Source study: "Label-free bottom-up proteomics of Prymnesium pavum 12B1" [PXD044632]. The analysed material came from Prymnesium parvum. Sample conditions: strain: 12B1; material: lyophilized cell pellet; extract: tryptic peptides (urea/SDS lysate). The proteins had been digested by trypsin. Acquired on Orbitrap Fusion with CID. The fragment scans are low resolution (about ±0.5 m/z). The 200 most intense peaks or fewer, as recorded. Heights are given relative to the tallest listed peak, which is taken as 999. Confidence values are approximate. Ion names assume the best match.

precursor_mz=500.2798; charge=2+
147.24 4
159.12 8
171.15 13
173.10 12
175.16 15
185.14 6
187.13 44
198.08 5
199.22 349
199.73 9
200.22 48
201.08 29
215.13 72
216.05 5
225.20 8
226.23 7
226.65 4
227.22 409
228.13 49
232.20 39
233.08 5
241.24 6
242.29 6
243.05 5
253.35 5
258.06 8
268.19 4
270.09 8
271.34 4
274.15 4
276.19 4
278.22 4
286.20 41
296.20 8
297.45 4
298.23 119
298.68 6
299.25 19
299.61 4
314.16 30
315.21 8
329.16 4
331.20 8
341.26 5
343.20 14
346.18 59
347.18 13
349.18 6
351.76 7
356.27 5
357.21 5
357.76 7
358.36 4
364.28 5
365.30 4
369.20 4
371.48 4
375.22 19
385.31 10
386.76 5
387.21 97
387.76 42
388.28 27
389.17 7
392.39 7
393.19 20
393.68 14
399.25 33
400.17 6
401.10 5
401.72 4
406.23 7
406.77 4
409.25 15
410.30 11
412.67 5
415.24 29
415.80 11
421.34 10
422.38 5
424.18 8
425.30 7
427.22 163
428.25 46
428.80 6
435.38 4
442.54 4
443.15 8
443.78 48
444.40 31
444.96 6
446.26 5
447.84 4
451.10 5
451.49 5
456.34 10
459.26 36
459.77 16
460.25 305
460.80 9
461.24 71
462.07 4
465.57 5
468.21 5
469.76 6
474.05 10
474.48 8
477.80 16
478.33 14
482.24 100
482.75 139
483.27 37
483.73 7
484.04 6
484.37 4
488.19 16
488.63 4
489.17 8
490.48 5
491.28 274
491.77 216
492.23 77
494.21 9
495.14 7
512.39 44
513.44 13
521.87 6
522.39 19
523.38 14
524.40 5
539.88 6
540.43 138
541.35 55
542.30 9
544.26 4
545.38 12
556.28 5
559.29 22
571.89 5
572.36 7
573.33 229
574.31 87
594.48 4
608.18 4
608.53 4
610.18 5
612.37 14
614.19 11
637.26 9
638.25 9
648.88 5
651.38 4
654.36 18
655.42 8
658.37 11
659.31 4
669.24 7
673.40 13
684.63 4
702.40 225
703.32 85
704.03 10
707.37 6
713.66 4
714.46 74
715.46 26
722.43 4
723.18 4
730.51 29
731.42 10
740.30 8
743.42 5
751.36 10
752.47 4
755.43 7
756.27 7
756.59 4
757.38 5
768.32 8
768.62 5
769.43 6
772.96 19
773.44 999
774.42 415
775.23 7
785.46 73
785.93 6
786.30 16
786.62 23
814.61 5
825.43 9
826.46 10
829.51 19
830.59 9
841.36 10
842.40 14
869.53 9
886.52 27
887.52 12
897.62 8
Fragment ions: 232.20 = y2, 346.18 = y3, 460.25 = y4, 573.33 = y5, 702.40 = y6, 773.44 = y7, 387.21 = y7²⁺, 886.52 = y8, 443.78 = y8²⁺, 227.22 = b2, 298.23 = b3, 427.22 = b4, 540.43 = b5, 215.13 = y2-NH3, 199.22 = a2, 399.25 = a4, 512.39 = a5, 491.28 = p-H2O²⁺, 428.25 = b4 isotope, 541.35 = b5 isotope, 574.31 = y5 isotope, 703.32 = y6 isotope, 774.42 = y7 isotope, 887.52 = y8 isotope
Best match: LIAELNNGR
Assignment confidence: low, 50%
Could also be: LLAELNNGR [very low, 25%]; LLAEINNGR [very low, 25%]
Measured neutral mass: 998.545 Da